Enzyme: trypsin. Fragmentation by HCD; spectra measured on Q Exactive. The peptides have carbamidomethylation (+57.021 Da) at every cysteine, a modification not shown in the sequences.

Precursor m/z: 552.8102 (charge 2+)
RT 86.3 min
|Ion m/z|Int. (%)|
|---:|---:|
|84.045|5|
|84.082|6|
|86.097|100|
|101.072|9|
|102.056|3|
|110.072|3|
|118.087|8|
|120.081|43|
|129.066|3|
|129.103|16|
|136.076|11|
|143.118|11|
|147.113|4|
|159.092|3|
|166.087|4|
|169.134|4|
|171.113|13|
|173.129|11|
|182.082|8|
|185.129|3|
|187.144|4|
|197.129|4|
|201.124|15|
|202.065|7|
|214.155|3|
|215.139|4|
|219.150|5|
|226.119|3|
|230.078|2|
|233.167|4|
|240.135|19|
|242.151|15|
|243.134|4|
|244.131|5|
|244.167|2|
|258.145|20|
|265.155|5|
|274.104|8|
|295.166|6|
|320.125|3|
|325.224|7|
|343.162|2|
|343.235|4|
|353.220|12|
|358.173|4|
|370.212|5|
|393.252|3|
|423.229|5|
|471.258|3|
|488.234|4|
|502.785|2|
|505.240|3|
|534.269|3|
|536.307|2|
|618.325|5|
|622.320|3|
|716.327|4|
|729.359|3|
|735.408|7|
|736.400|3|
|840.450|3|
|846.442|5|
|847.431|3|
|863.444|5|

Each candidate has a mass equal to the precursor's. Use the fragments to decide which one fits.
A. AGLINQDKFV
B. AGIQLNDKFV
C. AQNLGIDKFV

It's B: AGIQLNDKFV.

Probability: 99%
What each peak is: 118.087 y1, 265.155 y2, 393.252 y3, 622.320 y5, 735.408 y6, 129.066 b2, 242.151 b3, 370.212 b4, 840.450 b8, 846.442 y7-NH3, 423.229 y7-H2O++, 101.072 a2, 214.155 a3, 143.118 int GI-CO, 171.113 int GI, 230.078 int ND, 244.131 int DK, 343.162 int LND, 358.173 int NDK, 471.258 int LNDK, 505.240 int NDKF, 84.045 Imm-Q-NH3, 84.082 Imm-K-NH3, 86.097 Imm-L/I, 120.081 Imm-F